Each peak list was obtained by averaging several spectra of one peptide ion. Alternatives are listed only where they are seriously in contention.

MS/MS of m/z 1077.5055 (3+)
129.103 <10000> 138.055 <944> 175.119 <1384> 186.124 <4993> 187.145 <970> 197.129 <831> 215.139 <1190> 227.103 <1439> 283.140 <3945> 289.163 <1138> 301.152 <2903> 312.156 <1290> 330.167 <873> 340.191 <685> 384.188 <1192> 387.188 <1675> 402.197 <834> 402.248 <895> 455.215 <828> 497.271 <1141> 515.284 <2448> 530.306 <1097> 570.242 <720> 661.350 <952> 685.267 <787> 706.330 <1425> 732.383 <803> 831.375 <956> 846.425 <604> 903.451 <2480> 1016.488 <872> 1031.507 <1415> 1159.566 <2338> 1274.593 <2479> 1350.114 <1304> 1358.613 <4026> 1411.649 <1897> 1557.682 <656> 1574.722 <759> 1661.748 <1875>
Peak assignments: {"175.119": "y1", "289.163": "y2", "402.248": "y3", "530.306": "y4", "661.350": "y5", "732.383": "y6", "846.425": "y7", "903.451": "y8", "1031.507": "y9", "1159.566": "y10", "1274.593": "y11", "1411.649": "y12", "706.330": "y12^2", "1574.722": "y13", "1661.748": "y14", "831.375": "y14^2", "1016.488": "y18^2", "1358.613": "y24^2", "215.139": "b2", "330.167": "b3", "387.188": "b4", "515.284": "b5", "1557.682": "y13-NH3", "1350.114": "y24-NH3^2", "197.129": "b2-H2O", "312.156": "b3-H2O", "497.271": "b5-H2O", "187.145": "a2", "186.124": "int. GK", "227.103": "int. PE", "301.152": "int. DGK", "340.191": "int. PEI", "402.197": "int. TDGK", "455.215": "int. PEID", "570.242": "int. PEIDD", "685.267": "int. PEIDDD"}
Call: LTDGKPEIDDDTGLVSYHDQQGNAMQINR
Chance of being right: 99%
Other possibilities: none
PTMs: none
Monoisotopic mass: 3229.4946 Da
Matched intensity: 77%
Backbone bonds with an ion: 19 of 28
Protein match: Uncharacterized lipoprotein YgdR (ygdR, P65294)
Position in protein: 35-63
Residues the ladder does not order: L1-T2, P6-D11, T12-V15

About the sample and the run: The sample was prepared from Escherichia coli. The data were collected using HCD fragmentation.